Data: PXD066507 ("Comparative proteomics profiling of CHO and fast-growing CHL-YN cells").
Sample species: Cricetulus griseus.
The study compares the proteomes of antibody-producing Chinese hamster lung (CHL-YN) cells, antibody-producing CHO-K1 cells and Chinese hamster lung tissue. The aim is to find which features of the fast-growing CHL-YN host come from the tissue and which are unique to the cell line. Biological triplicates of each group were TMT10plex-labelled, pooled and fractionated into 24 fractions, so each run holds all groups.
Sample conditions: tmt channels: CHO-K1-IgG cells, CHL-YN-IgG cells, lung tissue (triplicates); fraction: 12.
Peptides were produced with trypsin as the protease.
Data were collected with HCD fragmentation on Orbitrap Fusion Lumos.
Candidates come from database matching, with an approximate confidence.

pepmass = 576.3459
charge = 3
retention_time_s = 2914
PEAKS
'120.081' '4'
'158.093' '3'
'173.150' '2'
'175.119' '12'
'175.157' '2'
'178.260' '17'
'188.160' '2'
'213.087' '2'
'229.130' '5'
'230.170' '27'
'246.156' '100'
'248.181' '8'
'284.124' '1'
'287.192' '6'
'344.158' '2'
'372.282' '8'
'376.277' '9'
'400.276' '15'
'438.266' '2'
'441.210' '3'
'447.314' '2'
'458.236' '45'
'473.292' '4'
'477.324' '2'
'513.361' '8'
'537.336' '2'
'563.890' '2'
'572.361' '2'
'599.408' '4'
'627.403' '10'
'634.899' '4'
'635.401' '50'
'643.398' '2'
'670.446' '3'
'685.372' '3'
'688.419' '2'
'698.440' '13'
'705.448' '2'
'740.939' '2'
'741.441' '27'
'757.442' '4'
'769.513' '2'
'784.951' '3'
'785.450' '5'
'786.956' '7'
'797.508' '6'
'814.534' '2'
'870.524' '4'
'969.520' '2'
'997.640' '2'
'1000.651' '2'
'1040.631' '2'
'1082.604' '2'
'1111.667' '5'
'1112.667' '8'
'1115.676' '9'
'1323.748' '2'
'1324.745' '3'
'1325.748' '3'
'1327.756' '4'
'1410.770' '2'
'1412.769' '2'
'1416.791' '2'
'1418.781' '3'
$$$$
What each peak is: 175.119 y1 +R, 246.156 y2 +A, 458.236 y4 +PD, 1327.756 y10, 287.192 b1 +[TMT6plex]-G, 400.276 b2 +I, 513.361 b3 +I, 627.403 b4 +N, 698.440 b5 +A, 797.508 b6 +V, 635.401 b8(2+) +K[TMT6plex]D, 741.441 b10(2+) +PD, 158.093 y1-NH3, 229.130 y2-NH3, 344.158 y3-NH3, 441.210 y4-NH3, 372.282 a2, 599.408 a4, 670.446 a5, 769.513 a6, 213.087 internal DP, 284.124 internal PDA, 473.292 internal K[TMT6plex]D, 572.361 internal VK[TMT6plex]D, 643.398 internal AVK[TMT6plex]D, 685.372 internal K[TMT6plex]DPD, 230.170 whole tag
Interpretation: [TMT6plex]-GIINAVK[TMT6plex]DPDAR (secure, 99%)
Chemical formula: C70[13C]8H133N19[15N]2O22 | Explained intensity: 73% | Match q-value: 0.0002 | Protein's organism: Cricetulus griseus | Neutral mass: 1726.016 Da | Stretches of unproven order: K7-D8, P9-D10